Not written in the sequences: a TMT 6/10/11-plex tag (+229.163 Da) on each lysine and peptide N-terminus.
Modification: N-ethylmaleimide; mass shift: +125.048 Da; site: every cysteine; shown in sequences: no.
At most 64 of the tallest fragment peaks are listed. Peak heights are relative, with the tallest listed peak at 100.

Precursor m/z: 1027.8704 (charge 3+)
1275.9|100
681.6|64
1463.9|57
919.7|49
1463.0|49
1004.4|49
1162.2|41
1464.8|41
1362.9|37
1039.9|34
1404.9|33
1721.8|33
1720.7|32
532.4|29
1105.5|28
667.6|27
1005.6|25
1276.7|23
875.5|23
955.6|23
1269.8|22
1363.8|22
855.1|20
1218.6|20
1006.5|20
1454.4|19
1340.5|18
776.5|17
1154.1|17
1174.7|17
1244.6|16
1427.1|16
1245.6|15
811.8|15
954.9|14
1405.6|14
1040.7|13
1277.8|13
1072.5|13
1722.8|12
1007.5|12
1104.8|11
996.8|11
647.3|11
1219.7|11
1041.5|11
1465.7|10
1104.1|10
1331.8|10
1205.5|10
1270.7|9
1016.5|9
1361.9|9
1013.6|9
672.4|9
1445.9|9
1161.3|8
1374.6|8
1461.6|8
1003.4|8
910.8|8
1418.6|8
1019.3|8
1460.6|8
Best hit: QGETMVEKPYSEATAQLIDEEVR (near certain)
Chemical formula: C127[13C]8H219N31[15N]2O46S; Precursor error: +4.9 ppm; Bonds covered: 17 of 22; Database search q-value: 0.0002; Species: Mus musculus; Stretches of unproven order: G2-E3, T4-M5, P9-Y10, A15-Q16
Fragment matches:
- 532.4: y4
- 647.3: y5
- 1072.5: y9
- 1244.6: y11
- 1460.6: y13
- 1720.7: y15
- 1039.9: y16++
- 1104.1: y17++
- 1154.1: y18++
- 1269.8: y20++
- 1362.9: y22++
- 776.5: b5
- 875.5: b6
- 1004.4: b7
- 1361.9: b8
- 681.6: b8++
- 855.1: b11++
- 919.7: b12++
- 954.9: b13++
- 1105.5: b16++
- 1275.9: b19++
- 1340.5: b20++
- 1404.9: b21++
- 1454.4: b22++
- 1245.6: y11 iso1
- 1461.6: y13 iso1
- 1721.8: y15 iso1

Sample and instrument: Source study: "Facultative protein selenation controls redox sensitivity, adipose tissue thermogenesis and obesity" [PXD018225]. The origin of the sample is Mus musculus. The protein sample was treated with trypsin for digestion. MS instrument: LTQ Orbitrap Velos | fragmentation: CID. Expect fragment mass errors of up to 0.5 m/z.